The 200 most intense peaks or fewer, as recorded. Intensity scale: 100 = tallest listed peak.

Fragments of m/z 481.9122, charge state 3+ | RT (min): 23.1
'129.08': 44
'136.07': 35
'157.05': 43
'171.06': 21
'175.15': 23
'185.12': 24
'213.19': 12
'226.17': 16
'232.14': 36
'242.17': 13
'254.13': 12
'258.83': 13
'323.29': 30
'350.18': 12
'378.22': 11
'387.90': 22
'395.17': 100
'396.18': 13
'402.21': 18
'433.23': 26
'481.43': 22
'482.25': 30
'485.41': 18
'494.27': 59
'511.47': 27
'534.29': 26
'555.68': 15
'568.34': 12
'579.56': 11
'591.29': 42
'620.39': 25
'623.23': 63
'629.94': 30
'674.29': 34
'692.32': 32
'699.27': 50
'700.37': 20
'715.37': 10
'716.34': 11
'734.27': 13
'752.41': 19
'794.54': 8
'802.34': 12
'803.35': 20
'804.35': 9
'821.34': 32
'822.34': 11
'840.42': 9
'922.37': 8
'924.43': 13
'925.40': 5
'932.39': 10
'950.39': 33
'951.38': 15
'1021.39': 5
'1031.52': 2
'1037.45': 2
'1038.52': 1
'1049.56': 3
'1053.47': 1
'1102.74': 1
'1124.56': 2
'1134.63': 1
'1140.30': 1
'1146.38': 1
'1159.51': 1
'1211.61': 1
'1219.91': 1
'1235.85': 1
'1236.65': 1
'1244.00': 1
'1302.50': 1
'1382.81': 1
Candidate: RYLTGTEEVYGR (99%)
Molecular formula: C63H98N18O21
Calculated mass: 1442.7154 Da
Matched intensity: 59%
Bonds covered: 10 of 11
Protein: Protein FAM171B (Fam171b, Q14CH0)
Peaks accounted for:
395.17: y3+
623.23: y5+
494.27: y4+
129.08: a1+
157.05: y1-H2O+
591.29: b5+
232.14: y2+
136.07: imm. Y
674.29: b6-H2O+
950.39: b8+
821.34: b7+
692.32: b6+
534.29: b4+
433.23: b3+
175.15: y1+
803.35: b7-H2O+
752.41: y6+
402.21: b7-H2O++
951.38: b8+ iso1
396.18: y3+ iso1
734.27: y6-H2O+
378.22: y3-NH3+
822.34: b7+ iso1
932.39: b8-H2O+
804.35: b7-H2O+ iso1
1049.56: b9+
1124.56: y10+

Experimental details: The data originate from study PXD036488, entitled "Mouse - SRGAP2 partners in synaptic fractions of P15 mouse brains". The biological source of the sample is Mus musculus. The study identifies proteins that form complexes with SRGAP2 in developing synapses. Conditions of this sample: strain: Swiss; material: brain synaptic membrane fraction; time: postnatal day 15; extract: co-immunoprecipitation, on-bead tryptic digest. Digestion: trypsin. Run on Orbitrap Fusion, fragmented with HCD. Expect fragment mass errors of up to 0.5 m/z.